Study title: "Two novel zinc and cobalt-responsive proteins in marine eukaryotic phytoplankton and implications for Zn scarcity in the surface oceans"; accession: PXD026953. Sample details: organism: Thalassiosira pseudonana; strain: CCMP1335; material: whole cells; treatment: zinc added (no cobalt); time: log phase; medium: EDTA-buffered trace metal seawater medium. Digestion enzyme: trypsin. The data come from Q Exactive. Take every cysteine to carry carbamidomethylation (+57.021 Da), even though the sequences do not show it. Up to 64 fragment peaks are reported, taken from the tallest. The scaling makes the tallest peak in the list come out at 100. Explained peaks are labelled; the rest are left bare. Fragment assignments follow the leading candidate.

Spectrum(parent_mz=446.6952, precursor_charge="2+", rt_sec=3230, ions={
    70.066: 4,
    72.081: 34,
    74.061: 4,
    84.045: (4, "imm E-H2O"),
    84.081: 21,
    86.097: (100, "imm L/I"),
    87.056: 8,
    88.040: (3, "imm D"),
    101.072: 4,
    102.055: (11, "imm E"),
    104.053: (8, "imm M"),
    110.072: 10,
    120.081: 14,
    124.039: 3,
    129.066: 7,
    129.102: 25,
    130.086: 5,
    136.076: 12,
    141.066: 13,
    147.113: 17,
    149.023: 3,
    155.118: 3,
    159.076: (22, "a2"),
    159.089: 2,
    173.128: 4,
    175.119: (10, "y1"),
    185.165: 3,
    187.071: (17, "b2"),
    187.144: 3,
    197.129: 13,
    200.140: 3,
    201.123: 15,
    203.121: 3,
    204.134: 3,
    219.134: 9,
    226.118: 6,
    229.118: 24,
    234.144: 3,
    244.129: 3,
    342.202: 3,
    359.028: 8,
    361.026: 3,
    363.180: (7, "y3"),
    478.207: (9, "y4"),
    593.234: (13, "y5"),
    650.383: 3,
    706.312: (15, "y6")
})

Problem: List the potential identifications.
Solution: GELDDMGR 99%

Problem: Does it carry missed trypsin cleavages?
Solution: Missed sites: 0.

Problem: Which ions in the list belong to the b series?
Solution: b2.

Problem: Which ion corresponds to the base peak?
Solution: It is imm L/I at m/z 86.097: the immonium ion of leucine or isoleucine.

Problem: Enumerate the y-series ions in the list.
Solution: y1, y3, y4, y5 and y6.